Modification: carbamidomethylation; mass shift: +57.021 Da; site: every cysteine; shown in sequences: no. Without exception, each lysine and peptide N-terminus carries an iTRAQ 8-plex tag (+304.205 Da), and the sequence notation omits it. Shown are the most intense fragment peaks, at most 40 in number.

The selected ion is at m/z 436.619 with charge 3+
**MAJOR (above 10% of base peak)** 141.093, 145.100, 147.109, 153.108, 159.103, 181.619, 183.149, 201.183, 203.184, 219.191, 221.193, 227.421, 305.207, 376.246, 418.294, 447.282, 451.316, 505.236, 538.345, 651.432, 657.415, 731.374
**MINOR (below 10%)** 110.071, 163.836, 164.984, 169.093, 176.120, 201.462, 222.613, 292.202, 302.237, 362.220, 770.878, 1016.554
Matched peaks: 451.316 y1, 538.345 y2, 651.432 y3, 376.246 b1, 447.282 b2, 657.415 b4, 305.207 cleaved tag
Likeliest peptide: AAPILSK [fairly confident]
Theoretical neutral mass: 1306.8434 Da
Intensity explained: 42%
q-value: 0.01
Measured neutral mass: 1306.835 Da

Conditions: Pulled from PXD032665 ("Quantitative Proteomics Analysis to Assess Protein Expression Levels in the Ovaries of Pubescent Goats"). The sample was taken from Capra hircus. Recorded for this sample: strain: Anhui white goat; material: ovary; itraq mix: prepubertal and pubertal ovaries. Proteolysis was carried out with trypsin. The mass spectrometer was Q Exactive HF.